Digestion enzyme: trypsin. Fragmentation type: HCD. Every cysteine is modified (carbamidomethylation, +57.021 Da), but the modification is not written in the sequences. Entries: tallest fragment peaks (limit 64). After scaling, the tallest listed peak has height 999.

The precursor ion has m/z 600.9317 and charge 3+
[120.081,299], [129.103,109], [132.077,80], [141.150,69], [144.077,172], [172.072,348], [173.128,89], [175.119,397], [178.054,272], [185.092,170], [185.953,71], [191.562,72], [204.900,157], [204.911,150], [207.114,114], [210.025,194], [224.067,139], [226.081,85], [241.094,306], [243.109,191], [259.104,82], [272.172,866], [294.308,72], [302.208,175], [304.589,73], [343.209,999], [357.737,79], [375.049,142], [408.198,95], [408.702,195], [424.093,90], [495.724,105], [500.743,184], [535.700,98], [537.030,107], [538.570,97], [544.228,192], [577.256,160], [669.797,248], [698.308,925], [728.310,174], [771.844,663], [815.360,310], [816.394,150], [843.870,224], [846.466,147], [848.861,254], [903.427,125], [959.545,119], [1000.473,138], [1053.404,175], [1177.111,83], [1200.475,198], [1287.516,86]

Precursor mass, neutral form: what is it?
In daltons, 1799.773, from (m/z − 1.00728) × 3.

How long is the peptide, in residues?
The peptide has 16 residues.

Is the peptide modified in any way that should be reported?
No.

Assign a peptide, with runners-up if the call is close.
NGSFGGQYSECRDPAR
Estimated confidence: 99%

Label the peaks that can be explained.
| m/z | ion |
|---|---|
| 343.21 | y_3 |
| 698.31 | y_12^2 |
| 771.84 | y_13^2 |
| 175.12 | y_1 |
| 172.07 | b_2 |
| 815.36 | y_14^2 |
| 241.09 | b_3-H2O |
| 120.08 | Imm-F |
| 669.80 | y_11^2 |
| 843.87 | y_15^2 |
| 243.11 | internal-GGQ |
| 144.08 | a_2 |
| 577.26 | y_9^2 |
| 495.72 | y_8^2 |
| 259.10 | b_3 |